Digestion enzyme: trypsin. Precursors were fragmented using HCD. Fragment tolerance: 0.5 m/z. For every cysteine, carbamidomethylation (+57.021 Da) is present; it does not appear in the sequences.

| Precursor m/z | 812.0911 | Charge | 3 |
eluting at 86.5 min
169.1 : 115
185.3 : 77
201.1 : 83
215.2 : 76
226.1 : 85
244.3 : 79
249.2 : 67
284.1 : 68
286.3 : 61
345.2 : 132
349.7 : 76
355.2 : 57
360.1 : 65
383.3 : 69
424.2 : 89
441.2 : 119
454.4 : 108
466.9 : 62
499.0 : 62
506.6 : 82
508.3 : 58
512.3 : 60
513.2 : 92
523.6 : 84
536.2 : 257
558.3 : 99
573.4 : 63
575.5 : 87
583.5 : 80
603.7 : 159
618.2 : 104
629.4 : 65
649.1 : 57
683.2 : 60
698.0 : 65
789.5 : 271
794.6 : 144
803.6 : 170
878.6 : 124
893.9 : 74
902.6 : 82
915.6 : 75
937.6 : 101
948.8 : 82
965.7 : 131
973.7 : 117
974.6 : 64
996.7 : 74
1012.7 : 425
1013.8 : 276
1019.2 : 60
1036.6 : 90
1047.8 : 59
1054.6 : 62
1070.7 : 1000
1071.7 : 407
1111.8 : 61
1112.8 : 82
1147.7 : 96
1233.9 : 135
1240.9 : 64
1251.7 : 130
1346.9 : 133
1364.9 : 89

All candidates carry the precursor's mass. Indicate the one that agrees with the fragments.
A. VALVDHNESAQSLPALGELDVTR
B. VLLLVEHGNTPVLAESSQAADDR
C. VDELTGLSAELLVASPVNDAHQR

Answer: A
Count the b and y ions that match: 14 for A, 3 for B and 3 for C.

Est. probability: 99%
Ion assignments: 603.7 = y5 | 789.5 = y7 | 902.6 = y8 | 973.7 = y9 | 1070.7 = y10 | 536.2 = y10++ | 284.1 = b3 | 383.3 = b4 | 878.6 = b8 | 965.7 = b9 | 1036.6 = b10 | 1251.7 = b12 | 1364.9 = b13 | 683.2 = b13++ | 937.6 = a9 | 974.6 = y9 isotope | 1071.7 = y10 isotope